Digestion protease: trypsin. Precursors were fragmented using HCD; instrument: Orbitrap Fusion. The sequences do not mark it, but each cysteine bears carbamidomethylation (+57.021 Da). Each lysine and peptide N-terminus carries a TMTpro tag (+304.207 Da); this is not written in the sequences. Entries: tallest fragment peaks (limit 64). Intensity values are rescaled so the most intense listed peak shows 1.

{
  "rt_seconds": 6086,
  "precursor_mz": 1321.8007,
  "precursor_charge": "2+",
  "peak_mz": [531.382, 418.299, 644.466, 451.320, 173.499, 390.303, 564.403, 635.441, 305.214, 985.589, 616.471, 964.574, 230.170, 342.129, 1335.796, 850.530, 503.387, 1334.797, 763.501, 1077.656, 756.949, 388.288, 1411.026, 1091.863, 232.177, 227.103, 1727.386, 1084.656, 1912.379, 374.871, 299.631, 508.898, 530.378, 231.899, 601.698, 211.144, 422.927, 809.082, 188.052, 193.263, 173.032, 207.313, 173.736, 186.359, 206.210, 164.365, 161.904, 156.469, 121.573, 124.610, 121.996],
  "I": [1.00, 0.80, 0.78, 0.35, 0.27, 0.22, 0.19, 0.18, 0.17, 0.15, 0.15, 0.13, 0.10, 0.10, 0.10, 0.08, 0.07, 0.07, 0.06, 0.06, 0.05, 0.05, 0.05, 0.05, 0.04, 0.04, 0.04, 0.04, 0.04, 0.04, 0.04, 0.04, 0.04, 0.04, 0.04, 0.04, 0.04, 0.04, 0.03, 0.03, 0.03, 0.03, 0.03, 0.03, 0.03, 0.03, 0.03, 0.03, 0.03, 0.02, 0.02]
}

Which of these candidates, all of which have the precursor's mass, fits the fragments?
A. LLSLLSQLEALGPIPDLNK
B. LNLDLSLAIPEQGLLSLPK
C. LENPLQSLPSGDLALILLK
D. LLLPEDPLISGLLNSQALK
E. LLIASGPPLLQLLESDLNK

Answer: D

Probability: 0.99
Annotated peaks: 531.382 b2, 418.299 b1, 644.466 b3, 451.320 y1, 390.303 a1, 564.403 y2, 635.441 y3, 305.214 cleaved tag, 985.589 b6, 616.471 a3, 964.574 y6, 342.129 int. PED, 1335.796 y10 isotope, 850.530 y5, 503.387 a2, 1334.797 y10, 763.501 y4, 1077.656 y7, 227.103 int. PE, 211.144 int. LP